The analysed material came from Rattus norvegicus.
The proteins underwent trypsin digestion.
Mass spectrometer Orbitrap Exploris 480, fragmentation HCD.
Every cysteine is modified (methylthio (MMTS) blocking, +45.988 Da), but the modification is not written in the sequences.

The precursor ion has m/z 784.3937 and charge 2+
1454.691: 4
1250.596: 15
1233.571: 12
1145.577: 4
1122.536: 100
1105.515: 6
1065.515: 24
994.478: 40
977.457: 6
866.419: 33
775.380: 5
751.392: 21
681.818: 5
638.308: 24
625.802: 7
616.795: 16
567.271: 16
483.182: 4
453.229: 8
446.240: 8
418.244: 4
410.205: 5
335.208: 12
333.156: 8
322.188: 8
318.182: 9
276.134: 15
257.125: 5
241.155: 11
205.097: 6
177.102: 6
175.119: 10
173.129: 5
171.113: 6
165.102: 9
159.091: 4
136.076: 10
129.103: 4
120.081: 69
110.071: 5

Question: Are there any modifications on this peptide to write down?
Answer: No modification to report.

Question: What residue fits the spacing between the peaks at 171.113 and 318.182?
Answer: The gap amounts to 147.069; the matching residue is phenylalanine (F) at residue mass 147.068.

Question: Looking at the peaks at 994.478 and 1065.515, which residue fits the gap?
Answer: The residue mass of alanine (A) is 71.037, which matches the gap of 71.037.

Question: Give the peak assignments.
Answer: {"y1 +R": 175.119, "y2 +F": 322.188, "y3 +M": 453.229, "y4 +N": 567.271, "y5 +A": 638.308, "y6 +L": 751.392, "y7 +D": 866.419, "y8 +Q": 994.478, "y9 +A": 1065.515, "y10 +G": 1122.536, "y11 +Q": 1250.596, "y11^2+": 625.802, "y13 +GF": 1454.691, "b2 +LG": 171.113, "b3 +F": 318.182, "b4 +Q": 446.240, "y8-NH3": 977.457, "y10-NH3": 1105.515, "y11-NH3": 1233.571, "y11-H2O^2+": 616.795, "a4": 418.244, "prec-H2O^2+": 775.380, "int. GF-CO": 177.102, "int. GF": 205.097, "int. QGA": 257.125, "int. FQ": 276.134, "int. GFQ": 333.156, "immonium F": 120.081}

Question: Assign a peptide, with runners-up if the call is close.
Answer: LGFQGAQDLANMFR
Estimated probability: 99%
Not ruled out: -